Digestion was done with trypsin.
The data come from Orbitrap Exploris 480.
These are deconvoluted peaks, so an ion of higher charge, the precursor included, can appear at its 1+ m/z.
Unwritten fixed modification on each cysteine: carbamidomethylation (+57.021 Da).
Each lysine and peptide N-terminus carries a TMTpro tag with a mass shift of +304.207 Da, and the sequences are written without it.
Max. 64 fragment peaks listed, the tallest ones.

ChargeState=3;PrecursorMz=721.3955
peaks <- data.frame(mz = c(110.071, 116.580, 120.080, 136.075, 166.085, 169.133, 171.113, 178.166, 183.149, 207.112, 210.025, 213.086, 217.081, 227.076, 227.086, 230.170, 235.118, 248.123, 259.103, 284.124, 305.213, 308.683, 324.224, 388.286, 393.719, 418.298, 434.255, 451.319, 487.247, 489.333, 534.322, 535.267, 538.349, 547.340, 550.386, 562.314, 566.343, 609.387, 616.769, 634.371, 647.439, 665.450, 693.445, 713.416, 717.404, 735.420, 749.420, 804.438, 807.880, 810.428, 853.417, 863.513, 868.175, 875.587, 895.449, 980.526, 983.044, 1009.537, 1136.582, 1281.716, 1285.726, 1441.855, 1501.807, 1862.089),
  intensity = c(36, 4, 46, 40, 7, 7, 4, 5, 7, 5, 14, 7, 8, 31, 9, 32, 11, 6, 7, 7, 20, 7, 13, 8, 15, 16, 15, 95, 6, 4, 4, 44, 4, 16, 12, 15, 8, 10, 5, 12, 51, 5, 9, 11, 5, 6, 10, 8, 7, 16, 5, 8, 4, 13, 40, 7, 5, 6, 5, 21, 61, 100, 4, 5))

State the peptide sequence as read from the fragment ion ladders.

For precursor m/z 721.3955 and charge 3+: neutral mass 2161.165 Da.

y ions in order from the C-terminus, measured from water plus a proton (19.018):
y1 451.319: +432.301 = K(+304.21)
y2 550.386: +99.067 = V
y3 647.439: +97.053 = P
y5 863.513: +216.074 = possibly D + T, or E + S
How far from the last y ion to MH+? 1298.66 = an unresolved gap

Starting from a proton (1.007), the b series reads from the N-terminus:
b1 434.255: +433.248 = E with the terminal +304.21
b2 547.340: +113.085 = L/I
b3 634.371: +87.031 = S
b4 735.420: +101.049 = T
b5 895.449: +160.029 = C(+57.02)
b7 1136.582: +241.133 = possibly L/I + Q

From b 1136.582, y 863.513 and the neutral mass: 163.08 = Y

So far the sequence reads ELSTC{241.133}Y{216.074}PVK, with masses in place of the unread parts. L is written for L/I.

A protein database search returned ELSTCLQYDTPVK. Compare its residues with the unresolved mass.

241.133 Da is LQ, whose residues add up to 241.143.
216.074 Da is DT, whose residues add up to 216.075.
Its calculated mass is 2161.159 Da, and the precursor gives 2161.165.

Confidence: 99%
Peak labels: 451.319 [y1 +K]; 550.386 [y2 +V]; 647.439 [y3 +P]; 324.224 [y3^2]; 863.513 [y5 +DT]; 434.255 [b1 +E]; 547.340 [b2 +L]; 634.371 [b3 +S]; 735.420 [b4 +T]; 895.449 [b5 +C]; 1136.582 [b7 +LQ]; 717.404 [b4-H2O]; 136.075 [Y immonium]; 305.213 [intact tag]